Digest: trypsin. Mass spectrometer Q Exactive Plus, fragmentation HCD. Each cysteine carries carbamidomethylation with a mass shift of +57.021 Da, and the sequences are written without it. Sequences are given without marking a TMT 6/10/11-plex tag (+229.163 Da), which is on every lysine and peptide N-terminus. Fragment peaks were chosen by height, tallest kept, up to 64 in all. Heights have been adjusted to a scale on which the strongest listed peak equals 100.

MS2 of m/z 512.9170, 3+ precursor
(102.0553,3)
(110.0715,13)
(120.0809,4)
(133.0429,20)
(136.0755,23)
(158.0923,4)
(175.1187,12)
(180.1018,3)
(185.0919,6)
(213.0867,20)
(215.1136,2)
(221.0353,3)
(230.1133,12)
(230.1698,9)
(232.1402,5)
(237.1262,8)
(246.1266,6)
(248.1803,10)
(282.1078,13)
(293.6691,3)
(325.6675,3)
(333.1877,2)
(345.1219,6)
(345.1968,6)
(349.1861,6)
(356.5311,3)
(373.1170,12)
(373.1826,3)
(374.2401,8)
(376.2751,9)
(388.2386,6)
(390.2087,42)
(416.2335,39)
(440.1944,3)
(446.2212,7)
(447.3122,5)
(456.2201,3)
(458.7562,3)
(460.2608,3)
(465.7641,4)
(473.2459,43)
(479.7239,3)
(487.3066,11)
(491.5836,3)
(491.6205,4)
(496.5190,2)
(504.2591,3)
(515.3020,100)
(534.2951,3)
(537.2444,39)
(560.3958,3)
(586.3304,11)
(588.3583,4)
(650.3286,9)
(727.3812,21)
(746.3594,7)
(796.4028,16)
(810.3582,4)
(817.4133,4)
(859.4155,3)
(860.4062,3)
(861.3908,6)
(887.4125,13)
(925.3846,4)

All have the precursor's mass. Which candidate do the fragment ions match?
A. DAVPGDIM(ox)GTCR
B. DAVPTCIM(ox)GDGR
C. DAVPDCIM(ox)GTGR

DAVPDCIM(ox)GTGR (C). The counts of b and y ions that match are 5 for A, 6 for B and 14 for C.

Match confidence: 0.99
Fragment annotation:
ion	m/z
b3	515.30
y5-CH4SO	473.25
y4	390.21
y5	537.24
b2	416.23
b5	727.38
imm. C(cam)	133.04
internal PD	213.09
b6	887.41
internal PDC	373.12
y1	175.12
a3	487.31
y6-CH4SO	586.33
y6	650.33
whole tag	230.17
y7-CH4SO	746.36
y8-CH4SO	861.39
internal PD-CO	185.09
a2	388.24
b1	345.20
y2	232.14
y7	810.36
y8	925.38
y1-NH3	158.09
a6	859.42
y6++	325.67
prec-CH4SO+++	491.58
y6-CH4SO++	293.67
y4-NH3	373.18
y3	333.19
y2-NH3	215.11